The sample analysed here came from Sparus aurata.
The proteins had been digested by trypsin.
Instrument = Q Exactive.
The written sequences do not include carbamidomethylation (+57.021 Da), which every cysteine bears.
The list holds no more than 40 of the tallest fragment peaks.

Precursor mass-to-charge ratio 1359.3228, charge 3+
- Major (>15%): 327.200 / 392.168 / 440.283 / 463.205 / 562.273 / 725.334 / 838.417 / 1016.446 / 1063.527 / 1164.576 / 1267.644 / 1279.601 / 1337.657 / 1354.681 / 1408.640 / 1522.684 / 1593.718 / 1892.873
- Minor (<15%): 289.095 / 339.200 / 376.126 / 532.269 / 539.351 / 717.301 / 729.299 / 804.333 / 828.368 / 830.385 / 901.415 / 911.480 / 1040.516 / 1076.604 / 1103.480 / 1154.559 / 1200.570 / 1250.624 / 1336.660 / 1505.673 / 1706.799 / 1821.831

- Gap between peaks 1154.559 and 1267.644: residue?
  Gap 113.085: leucine or isoleucine (L/I), residue mass 113.084.

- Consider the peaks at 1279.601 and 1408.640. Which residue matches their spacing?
  Observed 129.039, residue mass 129.043, matched to glutamate (E).

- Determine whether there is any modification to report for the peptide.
  None.

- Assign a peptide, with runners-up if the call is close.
  NLVLVDEQENLSPIMSCQIADLANEDTPQLYVACGR (confident)

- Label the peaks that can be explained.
  289.095 = CQ internal | 327.200 = b3 | 339.200 = PQL internal | 376.126 = SCQ internal | 392.168 = y3 | 440.283 = b4 | 463.205 = y4 | 532.269 = y9^2 | 539.351 = b5 | 562.273 = y5 | 717.301 = PIMSCQ internal | 725.334 = y6 | 838.417 = y7 | 911.480 = b8 | 1040.516 = b9 | 1063.527 = y9 | 1154.559 = b10 | 1164.576 = y10 | 1250.624 = b11-17 | 1267.644 = b11 | 1279.601 = y11 | 1336.660 = b12-18 | 1337.657 = b12-17 | 1354.681 = b12 | 1408.640 = y12 | 1522.684 = y13 | 1593.718 = y14 | 1706.799 = y15 | 1821.831 = y16 | 1892.873 = y17

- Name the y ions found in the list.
  y3, y4, y5, y6, y7, y9, y10, y11, y12, y13, y14, y15, y16 and y17.

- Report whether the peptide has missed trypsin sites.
  No missed sites.

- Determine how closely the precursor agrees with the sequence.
  That is an error of +3.2 ppm, since the calculated m/z is 1359.3185.

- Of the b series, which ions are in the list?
  b3, b4, b5, b8, b9, b10, b11 and b12.